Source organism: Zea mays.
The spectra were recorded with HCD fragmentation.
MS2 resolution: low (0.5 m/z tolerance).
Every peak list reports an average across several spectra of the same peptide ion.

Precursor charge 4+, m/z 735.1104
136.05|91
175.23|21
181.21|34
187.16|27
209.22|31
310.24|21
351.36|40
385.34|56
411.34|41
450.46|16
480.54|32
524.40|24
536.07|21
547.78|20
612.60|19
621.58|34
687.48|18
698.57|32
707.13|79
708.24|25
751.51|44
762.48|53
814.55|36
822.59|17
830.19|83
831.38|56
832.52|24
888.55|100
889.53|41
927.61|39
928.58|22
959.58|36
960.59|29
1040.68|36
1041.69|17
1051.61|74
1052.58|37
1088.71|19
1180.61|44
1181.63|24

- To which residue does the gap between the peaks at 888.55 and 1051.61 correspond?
  Measured gap 163.06 versus residue mass 163.06: a match to tyrosine (Y).

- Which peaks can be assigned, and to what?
  888.55 y_8; 136.05 immonium Y; 830.19 b_17++; 707.13 b_15++; 1051.61 y_9; 1180.61 y_10; 751.51 b_23+++; 889.53 y_8 M+1; 411.34 y_3; 351.36 b_8++; 927.61 b_10; 1052.58 y_9 M+1; 1040.68 b_11; 814.55 b_9; 181.21 a_2; 621.58 b_13++; 209.22 b_2; 1181.63 y_10 M+1; 524.40 y_4; 928.58 b_10 M+1; 310.24 y_2; 612.60 b_13-H2O++; 687.48 y_5; 1041.69 b_11 M+1

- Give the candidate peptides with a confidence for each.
  HAGAAHGVLLLNSNGMDVEYGGSYLTYK - 99%

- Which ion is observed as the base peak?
  Assignment for m/z 888.55: y_8, i.e. the last 8 residues (GGSYLTYK), charge 1+.

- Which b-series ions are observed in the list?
  b2, b8, b9, b10, b11, b13, b15, b17 and b23.

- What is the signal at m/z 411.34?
  That's y_3 at m/z 411.34, in other words the last 3 residues (TYK), charge 1+.

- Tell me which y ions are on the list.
  y2, y3, y4, y5, y8, y9 and y10.